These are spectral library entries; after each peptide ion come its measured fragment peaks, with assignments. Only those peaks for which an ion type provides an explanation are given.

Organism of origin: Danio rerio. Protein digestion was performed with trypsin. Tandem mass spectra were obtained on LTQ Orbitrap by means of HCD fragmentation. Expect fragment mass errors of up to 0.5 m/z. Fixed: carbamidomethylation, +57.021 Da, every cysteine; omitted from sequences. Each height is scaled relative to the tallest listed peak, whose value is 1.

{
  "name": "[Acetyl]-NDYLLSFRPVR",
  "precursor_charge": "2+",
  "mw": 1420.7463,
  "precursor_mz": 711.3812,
  "peakList": [
  {"mz": 129.11, "intensity": 0.021, "ann": "a1"},
  {"mz": 136.21, "intensity": 0.076, "ann": "immonium Y"},
  {"mz": 175.19, "intensity": 0.205, "ann": "y1"},
  {"mz": 244.21, "intensity": 0.019, "ann": "a2"},
  {"mz": 254.14, "intensity": 0.065, "ann": "b2-H2O"},
  {"mz": 272.10, "intensity": 0.099, "ann": "b2"},
  {"mz": 371.28, "intensity": 0.103, "ann": "y3"},
  {"mz": 372.26, "intensity": 0.023, "ann": "y3+i"},
  {"mz": 407.16, "intensity": 0.070, "ann": "a3"},
  {"mz": 417.13, "intensity": 0.048, "ann": "b3-H2O"},
  {"mz": 435.14, "intensity": 0.171, "ann": "b3"},
  {"mz": 436.31, "intensity": 0.024, "ann": "b3+i"},
  {"mz": 494.40, "intensity": 0.032, "ann": "y8^2"},
  {"mz": 510.32, "intensity": 0.046, "ann": "y4-NH3"},
  {"mz": 530.19, "intensity": 0.033, "ann": "b4-H2O"},
  {"mz": 548.22, "intensity": 0.059, "ann": "b4"},
  {"mz": 576.02, "intensity": 1.000, "ann": "y9^2"},
  {"mz": 633.44, "intensity": 0.123, "ann": "y10^2 or a5"},
  {"mz": 657.36, "intensity": 0.042, "ann": "y5-NH3"},
  {"mz": 702.55, "intensity": 0.759, "ann": "precursor-H2O^2"},
  {"mz": 744.38, "intensity": 0.222, "ann": "y6-NH3"},
  {"mz": 745.40, "intensity": 0.065, "ann": "y6-NH3+i"},
  {"mz": 857.46, "intensity": 0.178, "ann": "y7-NH3"},
  {"mz": 858.49, "intensity": 0.093, "ann": "y7-NH3+i"},
  {"mz": 874.56, "intensity": 0.063, "ann": "y7"},
  {"mz": 875.54, "intensity": 0.023, "ann": "y7+i"},
  {"mz": 970.55, "intensity": 0.103, "ann": "y8-NH3"},
  {"mz": 971.58, "intensity": 0.044, "ann": "y8-NH3+i"},
  {"mz": 987.57, "intensity": 0.028, "ann": "y8"},
  {"mz": 1051.56, "intensity": 0.052, "ann": "b8"},
  {"mz": 1133.62, "intensity": 0.068, "ann": "y9-NH3"},
  {"mz": 1134.54, "intensity": 0.028, "ann": "y9-NH3+i"},
  {"mz": 1219.70, "intensity": 0.053, "ann": "a10"},
  {"mz": 1247.64, "intensity": 0.100, "ann": "b10"}
]
}
Probability correct: 85%

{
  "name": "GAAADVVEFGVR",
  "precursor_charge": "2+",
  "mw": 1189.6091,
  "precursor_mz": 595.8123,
  "peakList": [
  {"mz": 129.10, "intensity": 0.296, "ann": "b2"},
  {"mz": 175.10, "intensity": 0.141, "ann": "y1"},
  {"mz": 200.08, "intensity": 0.655, "ann": "b3"},
  {"mz": 243.15, "intensity": 0.216, "ann": "a4"},
  {"mz": 271.14, "intensity": 0.194, "ann": "b4"},
  {"mz": 358.10, "intensity": 0.412, "ann": "a5"},
  {"mz": 386.20, "intensity": 0.181, "ann": "b5"},
  {"mz": 478.28, "intensity": 0.249, "ann": "y4"},
  {"mz": 485.17, "intensity": 0.156, "ann": "b6"},
  {"mz": 586.99, "intensity": 0.336, "ann": "precursor-H2O^2"},
  {"mz": 607.30, "intensity": 0.545, "ann": "y5"},
  {"mz": 608.29, "intensity": 0.192, "ann": "y5+i"},
  {"mz": 706.35, "intensity": 0.975, "ann": "y6"},
  {"mz": 707.42, "intensity": 0.292, "ann": "y6+i"},
  {"mz": 805.40, "intensity": 0.561, "ann": "y7"},
  {"mz": 806.45, "intensity": 0.191, "ann": "y7+i"},
  {"mz": 842.42, "intensity": 0.102, "ann": "b9-H2O"},
  {"mz": 920.45, "intensity": 1.000, "ann": "y8"},
  {"mz": 921.40, "intensity": 0.401, "ann": "y8+i"},
  {"mz": 991.47, "intensity": 0.535, "ann": "y9"},
  {"mz": 992.54, "intensity": 0.209, "ann": "y9+i"},
  {"mz": 1062.51, "intensity": 0.151, "ann": "y10"},
  {"mz": 1063.55, "intensity": 0.070, "ann": "y10+i"}
]
}
Probability correct: 99%

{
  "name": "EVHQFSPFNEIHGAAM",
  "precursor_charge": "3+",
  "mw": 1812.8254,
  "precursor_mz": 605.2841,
  "peakList": [
  {"mz": 150.07, "intensity": 0.881, "ann": "y1"},
  {"mz": 221.13, "intensity": 0.268, "ann": "y2"},
  {"mz": 366.17, "intensity": 0.356, "ann": "b3"},
  {"mz": 413.18, "intensity": 0.345, "ann": "b7^2"},
  {"mz": 476.30, "intensity": 0.328, "ann": "b4-H2O"},
  {"mz": 486.21, "intensity": 0.552, "ann": "y5"},
  {"mz": 494.27, "intensity": 0.430, "ann": "b4"},
  {"mz": 543.90, "intensity": 0.239, "ann": "y10^2 or b9^2"},
  {"mz": 599.34, "intensity": 0.368, "ann": "y6"},
  {"mz": 641.28, "intensity": 0.459, "ann": "b5"},
  {"mz": 710.36, "intensity": 0.878, "ann": "b6-H2O or y7-H2O"},
  {"mz": 728.30, "intensity": 1.000, "ann": "y7 or b6"},
  {"mz": 788.53, "intensity": 0.333, "ann": "b14-H2O^2"},
  {"mz": 797.54, "intensity": 0.363, "ann": "b14^2"},
  {"mz": 825.35, "intensity": 0.190, "ann": "b7"},
  {"mz": 833.18, "intensity": 0.358, "ann": "b15^2"},
  {"mz": 842.39, "intensity": 0.726, "ann": "y8"},
  {"mz": 843.37, "intensity": 0.317, "ann": "y8+i"},
  {"mz": 972.39, "intensity": 0.183, "ann": "b8 or y9-NH3"},
  {"mz": 989.46, "intensity": 0.241, "ann": "y9"},
  {"mz": 990.45, "intensity": 0.127, "ann": "y9+i"},
  {"mz": 1086.50, "intensity": 0.204, "ann": "y10 or b9"},
  {"mz": 1215.50, "intensity": 0.088, "ann": "b10"},
  {"mz": 1311.69, "intensity": 0.061, "ann": "b11-NH3"},
  {"mz": 1328.61, "intensity": 0.141, "ann": "b11"},
  {"mz": 1329.62, "intensity": 0.070, "ann": "b11+i"}
]
}
Probability correct: 99%